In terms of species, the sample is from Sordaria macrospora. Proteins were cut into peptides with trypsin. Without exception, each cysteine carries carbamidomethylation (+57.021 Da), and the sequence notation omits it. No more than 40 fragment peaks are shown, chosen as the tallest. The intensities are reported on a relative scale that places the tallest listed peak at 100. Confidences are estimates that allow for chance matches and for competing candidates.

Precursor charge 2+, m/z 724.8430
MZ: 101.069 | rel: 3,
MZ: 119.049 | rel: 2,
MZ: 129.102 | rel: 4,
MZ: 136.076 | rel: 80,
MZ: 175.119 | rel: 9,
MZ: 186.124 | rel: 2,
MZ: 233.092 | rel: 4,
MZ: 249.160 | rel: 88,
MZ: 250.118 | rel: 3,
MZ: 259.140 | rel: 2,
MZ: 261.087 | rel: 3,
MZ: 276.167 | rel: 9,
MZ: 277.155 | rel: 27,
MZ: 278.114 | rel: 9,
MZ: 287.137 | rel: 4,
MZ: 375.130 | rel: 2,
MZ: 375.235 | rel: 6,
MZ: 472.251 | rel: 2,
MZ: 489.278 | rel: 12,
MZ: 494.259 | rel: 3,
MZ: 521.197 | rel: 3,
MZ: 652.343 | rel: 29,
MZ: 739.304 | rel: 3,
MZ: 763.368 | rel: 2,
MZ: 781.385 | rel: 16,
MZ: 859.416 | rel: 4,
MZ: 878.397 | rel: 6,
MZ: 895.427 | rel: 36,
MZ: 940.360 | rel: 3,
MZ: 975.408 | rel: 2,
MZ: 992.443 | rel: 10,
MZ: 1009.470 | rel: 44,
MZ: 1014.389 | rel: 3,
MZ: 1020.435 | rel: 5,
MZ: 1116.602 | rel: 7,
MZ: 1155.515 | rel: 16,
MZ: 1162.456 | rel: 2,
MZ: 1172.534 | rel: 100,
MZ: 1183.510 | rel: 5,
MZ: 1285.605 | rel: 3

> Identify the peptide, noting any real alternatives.
YIYNNEYNVTR 99%

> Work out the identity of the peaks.
m/z 1172.534: y9
m/z 249.160: a2
m/z 136.076: imm. Y
m/z 1009.470: y8
m/z 895.427: y7
m/z 652.343: y5
m/z 277.155: b2
m/z 1155.515: b9-H2O
m/z 781.385: y6
m/z 489.278: y4
m/z 992.443: y8-NH3
m/z 175.119: y1
m/z 276.167: y2
m/z 278.114: internal YN
m/z 375.235: y3
m/z 878.397: y7-NH3
m/z 250.118: internal YN-CO
m/z 521.197: internal YNNE
m/z 763.368: y6-H2O
m/z 472.251: y4-NH3

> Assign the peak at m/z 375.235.
m/z 375.235 is labelled y3, which refers to the last 3 residues (VTR), charge 1+.

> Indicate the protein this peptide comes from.
PDZ GRASP-type domain-containing protein (SMACR_00391, A0A8S8ZN82), residues 173 to 183.

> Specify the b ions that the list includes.
b2.

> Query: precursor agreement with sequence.
Error in ppm: -1.2 (calculated m/z 724.8439).